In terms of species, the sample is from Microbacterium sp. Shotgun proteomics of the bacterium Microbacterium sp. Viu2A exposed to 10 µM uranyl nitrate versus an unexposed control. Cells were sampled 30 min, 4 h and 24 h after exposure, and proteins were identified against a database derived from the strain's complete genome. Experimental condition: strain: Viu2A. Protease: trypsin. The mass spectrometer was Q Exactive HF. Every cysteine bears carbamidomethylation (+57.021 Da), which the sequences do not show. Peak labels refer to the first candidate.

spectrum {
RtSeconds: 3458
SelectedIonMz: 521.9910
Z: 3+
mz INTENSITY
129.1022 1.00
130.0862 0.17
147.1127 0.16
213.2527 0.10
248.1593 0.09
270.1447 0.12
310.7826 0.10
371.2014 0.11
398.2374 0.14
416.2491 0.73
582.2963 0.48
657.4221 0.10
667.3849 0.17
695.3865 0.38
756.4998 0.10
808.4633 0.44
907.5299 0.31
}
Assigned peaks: y1-H2O 129.1022; y1-NH3 130.0862; y1 147.1127; y2 248.1593; internal PAT 270.1447; b3 371.2014; y4-H2O 398.2374; y4 416.2491; b5 582.2963; y6 657.4221; a6 667.3849; b6 695.3865; y7 756.4998; b7 808.4633; b8 907.5299
Top hit: VDRPNLLVKIPATK 99%
Precursor error: +0.2 ppm; Cleavages seen: 8 of 13; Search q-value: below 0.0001; Protein: Transaldolase (tal, A0ACD4BAX5); Residues: 134-147